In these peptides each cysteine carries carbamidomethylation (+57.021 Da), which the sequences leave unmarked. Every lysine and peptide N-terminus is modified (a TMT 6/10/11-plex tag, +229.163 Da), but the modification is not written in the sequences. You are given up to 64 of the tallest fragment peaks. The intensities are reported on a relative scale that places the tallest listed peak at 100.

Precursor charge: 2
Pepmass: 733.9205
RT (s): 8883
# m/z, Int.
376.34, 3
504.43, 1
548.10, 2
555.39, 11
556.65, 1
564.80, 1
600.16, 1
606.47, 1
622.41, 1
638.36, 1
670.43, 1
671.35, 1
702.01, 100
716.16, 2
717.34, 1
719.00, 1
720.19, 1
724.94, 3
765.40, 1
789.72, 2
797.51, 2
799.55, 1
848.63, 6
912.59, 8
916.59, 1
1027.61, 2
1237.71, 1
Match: PLDIEFM(ox)K 75% / PLDLEFM(ox)K 15%
I/L variants: identical fragment masses.
Fragment annotation, taking the likeliest candidate: 555.39 [b3], 912.59 [y5], 724.94 [precursor-H2O²⁺], 376.34 [y1], 797.51 [b5], 670.43 [y3]

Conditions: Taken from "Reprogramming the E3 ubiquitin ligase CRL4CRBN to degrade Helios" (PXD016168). Sample organism: Homo sapiens. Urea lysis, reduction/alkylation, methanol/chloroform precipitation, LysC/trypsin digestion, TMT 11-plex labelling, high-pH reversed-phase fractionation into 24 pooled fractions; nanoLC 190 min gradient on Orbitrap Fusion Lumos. The digesting enzyme was trypsin. Data were collected with CID fragmentation on Orbitrap Fusion Lumos. Fragment tolerance: 0.5 m/z.